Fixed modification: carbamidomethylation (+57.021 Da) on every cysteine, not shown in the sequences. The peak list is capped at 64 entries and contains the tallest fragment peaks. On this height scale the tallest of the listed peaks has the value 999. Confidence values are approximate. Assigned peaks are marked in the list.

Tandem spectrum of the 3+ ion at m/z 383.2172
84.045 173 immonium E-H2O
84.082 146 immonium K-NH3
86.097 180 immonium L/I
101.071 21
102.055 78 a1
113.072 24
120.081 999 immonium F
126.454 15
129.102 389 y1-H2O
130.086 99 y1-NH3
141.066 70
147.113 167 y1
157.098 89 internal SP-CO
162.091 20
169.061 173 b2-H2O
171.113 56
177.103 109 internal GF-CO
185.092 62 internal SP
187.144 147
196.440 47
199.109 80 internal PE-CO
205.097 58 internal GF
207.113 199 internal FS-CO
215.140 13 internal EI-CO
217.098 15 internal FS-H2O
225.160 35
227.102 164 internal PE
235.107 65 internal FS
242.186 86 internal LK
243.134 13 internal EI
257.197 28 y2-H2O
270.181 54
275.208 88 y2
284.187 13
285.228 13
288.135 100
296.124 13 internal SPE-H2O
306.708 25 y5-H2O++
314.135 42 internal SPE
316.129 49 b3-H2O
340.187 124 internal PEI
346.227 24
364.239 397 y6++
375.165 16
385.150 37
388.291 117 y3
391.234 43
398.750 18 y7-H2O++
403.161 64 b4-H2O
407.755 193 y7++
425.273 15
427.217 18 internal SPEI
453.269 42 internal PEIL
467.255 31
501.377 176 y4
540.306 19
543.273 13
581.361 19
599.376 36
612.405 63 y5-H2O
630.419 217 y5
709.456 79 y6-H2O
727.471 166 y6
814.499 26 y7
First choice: EGFSPEILKK
Certainty: 99%
PTMs: none; Molecular formula: C53H86N12O16; Precursor mass error: +1.1 ppm; Bond coverage: 7 of 9; From protein: DUF8035 domain-containing protein (SMACR_07878, A0A8S8ZGK2); Residues the ladder does not order: E1-F3

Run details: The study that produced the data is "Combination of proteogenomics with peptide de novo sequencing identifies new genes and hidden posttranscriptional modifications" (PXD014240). The origin of the sample is Sordaria macrospora. Recorded for this sample: strain: R19027 (wild type); genotype: wild type; genome: PRJNA391581; material: mycelium; time: 7 days; medium: BMM liquid medium; method: trypsin digestion, pH 8. The protein sample was treated with trypsin for digestion.